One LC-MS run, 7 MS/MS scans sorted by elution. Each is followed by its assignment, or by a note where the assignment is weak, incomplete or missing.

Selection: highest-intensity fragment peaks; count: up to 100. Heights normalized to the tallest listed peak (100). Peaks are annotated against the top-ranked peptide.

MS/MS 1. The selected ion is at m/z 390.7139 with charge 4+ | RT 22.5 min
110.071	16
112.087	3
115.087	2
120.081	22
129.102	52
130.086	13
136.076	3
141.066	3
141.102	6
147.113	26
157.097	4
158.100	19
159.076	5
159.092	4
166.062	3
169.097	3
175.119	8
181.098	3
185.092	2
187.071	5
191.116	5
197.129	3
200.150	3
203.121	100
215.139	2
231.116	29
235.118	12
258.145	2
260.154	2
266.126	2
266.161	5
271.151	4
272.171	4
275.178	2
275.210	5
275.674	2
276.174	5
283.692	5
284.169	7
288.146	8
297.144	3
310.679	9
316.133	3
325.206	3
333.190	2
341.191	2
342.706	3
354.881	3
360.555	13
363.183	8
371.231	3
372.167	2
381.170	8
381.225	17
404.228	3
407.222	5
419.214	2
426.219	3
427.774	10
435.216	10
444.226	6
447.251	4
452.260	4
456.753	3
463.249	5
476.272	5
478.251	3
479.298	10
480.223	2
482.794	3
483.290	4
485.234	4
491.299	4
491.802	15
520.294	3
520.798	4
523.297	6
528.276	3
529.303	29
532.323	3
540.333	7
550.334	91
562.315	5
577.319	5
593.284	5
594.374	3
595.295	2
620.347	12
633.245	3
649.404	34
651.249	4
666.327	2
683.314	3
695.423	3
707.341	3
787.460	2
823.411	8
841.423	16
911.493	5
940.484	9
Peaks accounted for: y1 +K at 147.113 | y2 +H at 284.169 | y3 +P at 381.225 | y3^2 at 191.116 | y4 +A at 452.260 | y5 +A at 523.297 | y6 +P at 620.347 | y6^2 at 310.679 | b4 at 444.226 | b9 at 841.423 | b10 +V at 940.484 | y1-H2O at 129.102 | y1-NH3 at 130.086 | y2-H2O at 266.161 | b4-H2O at 426.219 | b9-H2O at 823.411 | imm. H at 110.071
Sequences that fit:
1. KPMSLASGS(-h2o)VPAAPHK (40%)
2. KPMSLAS(-h2o)GSVPAAPHK (40%)
The fragments leave the site open.
Measured neutral mass: 1558.826 Da

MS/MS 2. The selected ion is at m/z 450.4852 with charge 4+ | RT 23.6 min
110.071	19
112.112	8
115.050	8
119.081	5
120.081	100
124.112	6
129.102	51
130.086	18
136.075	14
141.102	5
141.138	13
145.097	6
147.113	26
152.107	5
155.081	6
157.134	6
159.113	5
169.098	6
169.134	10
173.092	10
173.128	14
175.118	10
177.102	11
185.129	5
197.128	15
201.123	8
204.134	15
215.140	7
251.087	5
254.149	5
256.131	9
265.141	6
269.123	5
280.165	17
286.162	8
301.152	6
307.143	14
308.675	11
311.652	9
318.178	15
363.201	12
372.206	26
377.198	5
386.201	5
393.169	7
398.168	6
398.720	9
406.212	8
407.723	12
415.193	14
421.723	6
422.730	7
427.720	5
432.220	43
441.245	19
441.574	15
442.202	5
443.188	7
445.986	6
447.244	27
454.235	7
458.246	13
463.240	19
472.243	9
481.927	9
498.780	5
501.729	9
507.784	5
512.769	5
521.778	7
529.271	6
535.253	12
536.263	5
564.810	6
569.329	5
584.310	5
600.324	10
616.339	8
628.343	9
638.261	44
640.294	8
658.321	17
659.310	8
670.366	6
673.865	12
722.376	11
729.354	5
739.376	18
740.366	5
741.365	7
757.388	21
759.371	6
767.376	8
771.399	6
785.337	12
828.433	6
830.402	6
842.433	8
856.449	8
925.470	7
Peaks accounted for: y1 +K at 147.113 | y2 +G at 204.134 | y3 +N at 318.178 | y4 +N at 432.220 | y6 +T(-h2o)I at 628.343 | y7 +E at 757.388 | y8 +V at 856.449 | b4 at 529.271 | b4^2 at 265.141 | b5 +E at 658.321 | b6 +I at 771.399 | b6^2 at 386.201 | b7 +A at 842.433 | b7^2 at 421.723 | b8^2 +T at 472.243 | b9^2 +V at 521.778 | y1-H2O at 129.102 | y1-NH3 at 130.086 | y3-NH3 at 301.152 | y4-NH3 at 415.193 | y7-H2O at 739.376 | y7-NH3 at 740.366 | b2-NH3 at 269.123 | b4-H2O^2 at 256.131 | b5-H2O at 640.294 | b6-H2O^2 at 377.198 | b8-H2O at 925.470 | b8-H2O^2 at 463.240 | b9-H2O^2 at 512.769 | p-H2O^4 at 445.986
Sequences that fit:
1. ERKDEIATVET(-h2o)INNGK (80%)
2. ERKDEIATVE(-h2o)TINNGK (10%)
The fragments leave the site open.
Measured neutral mass: 1797.912 Da

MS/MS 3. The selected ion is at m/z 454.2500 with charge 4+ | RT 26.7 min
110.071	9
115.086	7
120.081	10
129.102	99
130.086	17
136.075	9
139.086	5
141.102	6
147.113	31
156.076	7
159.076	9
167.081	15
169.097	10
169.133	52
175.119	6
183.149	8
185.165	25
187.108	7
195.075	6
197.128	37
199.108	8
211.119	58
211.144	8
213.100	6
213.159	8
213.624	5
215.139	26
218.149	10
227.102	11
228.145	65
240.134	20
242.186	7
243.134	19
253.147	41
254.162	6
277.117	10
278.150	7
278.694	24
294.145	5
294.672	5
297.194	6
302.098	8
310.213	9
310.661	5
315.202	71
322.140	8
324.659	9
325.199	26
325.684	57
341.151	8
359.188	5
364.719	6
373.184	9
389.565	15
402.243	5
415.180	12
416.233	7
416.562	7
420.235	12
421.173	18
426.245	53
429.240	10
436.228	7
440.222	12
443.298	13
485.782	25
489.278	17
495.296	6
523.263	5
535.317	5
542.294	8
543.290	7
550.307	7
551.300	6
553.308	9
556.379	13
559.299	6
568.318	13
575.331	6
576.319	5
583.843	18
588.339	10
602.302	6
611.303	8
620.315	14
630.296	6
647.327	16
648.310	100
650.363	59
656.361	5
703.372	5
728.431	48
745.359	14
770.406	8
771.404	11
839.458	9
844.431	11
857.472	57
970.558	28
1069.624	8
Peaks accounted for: y1 +K at 147.113 | y2 +A at 218.149 | y3 +P at 315.202 | y4 +K at 443.298 | y5 +L at 556.379 | y5^2 at 278.694 | y7 +GD at 728.431 | y7^2 at 364.719 | y8 +E at 857.472 | y8^2 at 429.240 | y9 +I at 970.558 | y9^2 at 485.782 | y10 +V at 1069.624 | y10^2 at 535.317 | y11^2 +P at 583.843 | y11^3 at 389.565 | b2 +AR at 228.145 | b3 +P at 325.199 | b6 +EPN(-nh3) at 648.310 | b6^2 at 324.659 | b7 +P at 745.359 | b7^2 at 373.184 | b8 +V at 844.431 | y1-H2O at 129.102 | y1-NH3 at 130.086 | y3-H2O at 297.194 | y8-H2O at 839.458 | y8-H2O^2 at 420.235 | y11-NH3^2 at 575.331 | b2-NH3 at 211.119 | b4-H2O at 436.228 | b6-H2O at 630.296 | a6 at 620.315 | PA-CO internal at 141.102 | PN(-nh3)-CO internal at 167.081 | PA internal at 169.097 | PV-CO internal at 169.133 | VI-CO internal at 185.165 | PN(-nh3) internal at 195.075 | PV internal at 197.128 | PE-CO internal at 199.108 | VI internal at 213.159 | IE-CO internal at 215.139 | PE internal at 227.102 | LK internal at 242.186 | IE internal at 243.134 | RP internal at 254.162 | N(-nh3)PV internal at 294.145 | EGD internal at 302.098 | PVI internal at 310.213 | IEGD internal at 415.180 | PEPN(-nh3) internal at 421.173 | PVIEGD internal at 611.303
Sequences that fit:
1. ARPEPN(-nh3)PVIEGDLKPAK (75%)
Measured neutral mass: 1812.971 Da

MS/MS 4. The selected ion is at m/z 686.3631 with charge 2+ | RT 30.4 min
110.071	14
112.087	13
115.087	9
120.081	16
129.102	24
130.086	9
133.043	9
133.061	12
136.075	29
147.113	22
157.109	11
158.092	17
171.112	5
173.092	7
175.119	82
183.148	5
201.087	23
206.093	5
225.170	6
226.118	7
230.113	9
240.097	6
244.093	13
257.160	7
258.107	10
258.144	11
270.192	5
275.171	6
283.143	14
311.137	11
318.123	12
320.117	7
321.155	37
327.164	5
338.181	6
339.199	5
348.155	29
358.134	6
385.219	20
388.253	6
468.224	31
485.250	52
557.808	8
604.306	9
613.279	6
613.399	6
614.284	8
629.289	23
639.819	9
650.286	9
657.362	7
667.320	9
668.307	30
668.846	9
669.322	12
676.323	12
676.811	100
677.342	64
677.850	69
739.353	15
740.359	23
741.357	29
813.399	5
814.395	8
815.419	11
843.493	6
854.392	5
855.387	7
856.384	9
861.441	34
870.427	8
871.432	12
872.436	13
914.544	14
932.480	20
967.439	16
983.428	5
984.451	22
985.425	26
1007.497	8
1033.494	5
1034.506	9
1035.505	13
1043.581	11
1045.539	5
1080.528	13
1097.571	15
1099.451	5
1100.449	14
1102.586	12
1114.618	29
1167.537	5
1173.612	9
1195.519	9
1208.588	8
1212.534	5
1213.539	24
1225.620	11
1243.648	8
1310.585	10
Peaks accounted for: y1 +K at 147.113 | y2 +Q at 275.171 | y3 +L at 388.253 | y7 at 843.493 | y8 +A at 914.544 | y9 +E at 1043.581 | y10 +A at 1114.618 | y10^2 at 557.808 | y11 +E at 1243.648 | b2 +QE at 258.107 | b10 at 1097.571 | b11 +Q at 1225.620 | y1-H2O at 129.102 | y1-NH3 at 130.086 | y2-H2O at 257.160 | y2-NH3 at 258.144 | b2-H2O at 240.097 | b3-H2O at 311.137 | b9-NH3 at 967.439 | b10-NH3 at 1080.528 | b11-NH3 at 1208.588 | b11-H2O^2 at 604.306 | a2 at 230.113 | p-NH3^2 at 677.850 | imm. R-NH3 at 112.087
Sequences that fit:
1. QEAEAARVELQK (99%)
Measured neutral mass: 1370.712 Da

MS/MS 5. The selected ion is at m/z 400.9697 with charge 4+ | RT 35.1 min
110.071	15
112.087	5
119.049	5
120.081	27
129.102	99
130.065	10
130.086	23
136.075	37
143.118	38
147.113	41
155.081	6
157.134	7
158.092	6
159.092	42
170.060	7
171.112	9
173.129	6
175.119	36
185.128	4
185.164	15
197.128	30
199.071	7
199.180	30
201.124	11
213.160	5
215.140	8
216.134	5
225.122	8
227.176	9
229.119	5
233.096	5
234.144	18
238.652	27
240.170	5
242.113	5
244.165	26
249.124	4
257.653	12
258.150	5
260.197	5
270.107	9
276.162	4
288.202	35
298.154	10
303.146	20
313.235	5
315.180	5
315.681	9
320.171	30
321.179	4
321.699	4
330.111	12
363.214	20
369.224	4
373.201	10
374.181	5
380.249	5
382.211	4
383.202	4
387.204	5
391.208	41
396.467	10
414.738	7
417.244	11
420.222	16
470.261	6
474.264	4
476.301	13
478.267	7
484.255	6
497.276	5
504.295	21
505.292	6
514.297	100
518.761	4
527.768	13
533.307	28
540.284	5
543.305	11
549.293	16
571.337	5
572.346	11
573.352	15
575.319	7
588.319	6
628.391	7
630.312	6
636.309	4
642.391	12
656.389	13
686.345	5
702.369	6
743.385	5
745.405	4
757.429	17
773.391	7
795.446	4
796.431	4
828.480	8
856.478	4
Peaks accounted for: y1 +R at 175.119 | y2 +I at 288.202 | y3 +E at 417.244 | y4 +P at 514.297 | y4^2 at 257.653 | y5 +K at 642.391 | y5^2 at 321.699 | y6 +W at 828.480 | y6^2 at 414.738 | y7^2 +E(-h2o) at 470.261 | y9^2 +AS at 549.293 | y11^4 +AL at 321.179 | b2 +YR at 320.171 | b3 +A at 391.208 | b4 +L at 504.295 | b7 +ASE(-h2o) at 773.391 | b7^2 at 387.204 | y1-NH3 at 158.092 | y4-NH3 at 497.276 | y9-H2O^2 at 540.284 | b2-NH3 at 303.146 | b3-H2O at 373.201 | b3-NH3 at 374.181 | a3 at 363.214 | a4 at 476.301 | p-H2O^4 at 396.467 | ASE(-h2o) internal at 270.107 | imm. R-NH3 at 112.087 | imm. Y at 136.075 | imm. W at 159.092
Sequences that fit:
1. YRALASE(-h2o)WKPEIR (60%)
2. YRALAS(-h2o)EWKPEIR (30%)
The fragments leave the site open.
Measured neutral mass: 1599.850 Da

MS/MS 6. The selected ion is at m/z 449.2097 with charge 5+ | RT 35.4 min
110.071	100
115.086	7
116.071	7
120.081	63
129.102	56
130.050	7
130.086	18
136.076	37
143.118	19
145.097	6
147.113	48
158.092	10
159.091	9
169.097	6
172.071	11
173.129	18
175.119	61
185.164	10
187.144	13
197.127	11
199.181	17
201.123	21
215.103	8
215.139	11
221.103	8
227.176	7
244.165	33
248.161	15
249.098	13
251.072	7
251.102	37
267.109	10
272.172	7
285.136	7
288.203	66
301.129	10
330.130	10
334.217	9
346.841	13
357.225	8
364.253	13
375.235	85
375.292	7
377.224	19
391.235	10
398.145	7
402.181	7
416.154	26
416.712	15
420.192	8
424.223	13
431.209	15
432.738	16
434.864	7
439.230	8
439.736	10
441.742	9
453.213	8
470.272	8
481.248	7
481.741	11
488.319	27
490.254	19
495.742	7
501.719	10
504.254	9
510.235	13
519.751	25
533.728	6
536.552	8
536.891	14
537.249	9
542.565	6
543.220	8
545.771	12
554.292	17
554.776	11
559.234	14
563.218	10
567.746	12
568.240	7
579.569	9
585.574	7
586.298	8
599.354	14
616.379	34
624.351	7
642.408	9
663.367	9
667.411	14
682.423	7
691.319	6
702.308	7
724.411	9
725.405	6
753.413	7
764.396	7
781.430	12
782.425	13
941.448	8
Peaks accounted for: y1 +R at 175.119 | y2 +L at 288.203 | y3 +S at 375.235 | y4 +L at 488.319 | y5 +Q at 616.379 | y6^2 +H at 377.224 | y7^2 +E at 441.742 | y8^2 +N(-nh3) at 490.254 | y9^2 +E at 554.776 | b3 +DYH at 416.154 | b4 +F at 563.218 | b5 +K at 691.319 | b7^2 +VD at 453.213 | b8^2 +N at 510.235 | b9^2 +D at 567.746 | b14^3 at 585.574 | y1-NH3 at 158.092 | y3-H2O at 357.225 | y5-NH3 at 599.354 | y7-H2O^2 at 432.738 | y8-H2O^2 at 481.248 | y8-NH3^2 at 481.741 | y9-H2O^2 at 545.771 | b3-H2O at 398.145 | b8-NH3^2 at 501.719 | b9-NH3^2 at 559.234 | a2 at 251.102 | LS-CO internal at 173.129 | LS internal at 201.123 | VD internal at 215.103 | EH-H2O internal at 249.098 | EH internal at 267.109 | HF internal at 285.136 | YH internal at 301.129 | imm. H at 110.071 | imm. F at 120.081 | imm. Y at 136.076
Sequences that fit:
1. DYHFKVDNDEN(-nh3)EHQLSLR (70%)
Measured neutral mass: 2241.012 Da

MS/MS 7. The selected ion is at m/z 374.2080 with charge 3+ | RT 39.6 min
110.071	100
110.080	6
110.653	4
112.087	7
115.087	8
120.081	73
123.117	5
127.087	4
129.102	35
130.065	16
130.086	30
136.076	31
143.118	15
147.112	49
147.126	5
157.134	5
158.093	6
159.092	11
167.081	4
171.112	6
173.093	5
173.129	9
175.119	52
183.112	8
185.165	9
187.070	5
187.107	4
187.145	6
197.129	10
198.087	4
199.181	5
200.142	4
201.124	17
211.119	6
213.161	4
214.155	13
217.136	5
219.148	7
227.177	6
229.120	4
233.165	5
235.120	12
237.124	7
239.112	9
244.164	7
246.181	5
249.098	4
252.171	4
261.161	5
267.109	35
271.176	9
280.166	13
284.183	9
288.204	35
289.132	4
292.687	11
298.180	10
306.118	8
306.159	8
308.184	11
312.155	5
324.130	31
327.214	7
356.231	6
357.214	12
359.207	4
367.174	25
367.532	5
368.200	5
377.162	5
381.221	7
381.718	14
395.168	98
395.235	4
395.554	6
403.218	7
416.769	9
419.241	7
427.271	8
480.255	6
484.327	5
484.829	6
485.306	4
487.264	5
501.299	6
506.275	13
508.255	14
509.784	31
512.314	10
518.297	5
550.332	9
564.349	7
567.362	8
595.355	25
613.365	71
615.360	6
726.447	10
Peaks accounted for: y1 +R at 175.119 | y2 +L at 288.204 | y4 +T(-h2o)L at 484.327 | y5 +E at 613.365 | y6 +L at 726.447 | b2 +HE at 267.109 | b3 +G at 324.130 | b4 +A at 395.168 | b4^2 at 198.087 | b5 +L at 508.255 | y1-NH3 at 158.093 | y2-NH3 at 271.176 | y5-H2O at 595.355 | y5-H2O^2 at 298.180 | y8-NH3^2 at 419.241 | b2-H2O at 249.098 | b3-H2O at 306.118 | b4-H2O at 377.162 | a2 at 239.112 | a4 at 367.174 | a5 at 480.255 | p-H2O^3 at 368.200 | EG internal at 187.070 | T(-h2o)L internal at 197.129 | LL-CO internal at 199.181 | LL internal at 227.177 | imm. H at 110.071 | imm. R-NH3 at 112.087
Sequences that fit:
1. HEGALET(-h2o)LLR (60%)
2. HEGALE(-h2o)TLLR (30%)
The fragments leave the site open.
Measured neutral mass: 1119.602 Da

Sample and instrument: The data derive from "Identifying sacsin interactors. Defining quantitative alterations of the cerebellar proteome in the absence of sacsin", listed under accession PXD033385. Organisms in this study: Homo sapiens and Mus musculus. The digesting enzyme was trypsin. The data were collected using HCD fragmentation.